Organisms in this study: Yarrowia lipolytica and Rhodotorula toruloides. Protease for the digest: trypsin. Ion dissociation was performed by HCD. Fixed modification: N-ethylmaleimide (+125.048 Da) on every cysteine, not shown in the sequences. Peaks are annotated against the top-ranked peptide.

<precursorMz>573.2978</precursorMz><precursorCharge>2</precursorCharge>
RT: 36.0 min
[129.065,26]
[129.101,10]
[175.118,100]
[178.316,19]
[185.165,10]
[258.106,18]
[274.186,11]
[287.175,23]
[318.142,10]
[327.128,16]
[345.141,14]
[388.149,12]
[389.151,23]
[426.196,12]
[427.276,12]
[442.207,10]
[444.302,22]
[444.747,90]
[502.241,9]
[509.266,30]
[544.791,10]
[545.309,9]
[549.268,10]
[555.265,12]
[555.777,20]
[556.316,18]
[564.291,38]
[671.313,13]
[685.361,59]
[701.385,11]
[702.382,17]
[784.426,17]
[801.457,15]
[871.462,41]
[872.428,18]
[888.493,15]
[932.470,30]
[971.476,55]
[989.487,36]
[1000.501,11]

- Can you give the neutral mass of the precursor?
  With 1.00728 as the proton mass, (m/z − 1.00728) × 2 = 1144.581 Da.

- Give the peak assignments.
  - y_1 +R, 175.118
- y_3 +IR, 444.302
- y_5 +EE, 702.382
- y_6 +V, 801.457
- y_7 +S, 888.493
- y_7^2, 444.747
- y_8^2 +E, 509.266
- y_9^2 +A, 544.791
- b_2 +GA, 129.065
- b_3 +E, 258.106
- b_4 +S, 345.141
- b_9, 971.476
- y_3-17, 427.276
- y_4-17, 556.316
- y_5-17, 685.361
- y_6-17, 784.426
- y_7-17, 871.462
- y_8-17, 1000.501
- b_4-18, 327.128
- b_5-18, 426.196
- parent-18^2, 564.291

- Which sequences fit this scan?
    GAESVEEIRR, high, 99%

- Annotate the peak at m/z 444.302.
  m/z: 444.302 | Ion: y_3 | Description: the last 3 residues (IRR), charge 1+

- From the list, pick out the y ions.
  y1, y3, y5, y6, y7, y8 and y9.

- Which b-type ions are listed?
  b2, b3, b4 and b9.

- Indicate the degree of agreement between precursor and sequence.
  Using the theoretical m/z of 573.2991, one obtains an error of -2.3 ppm.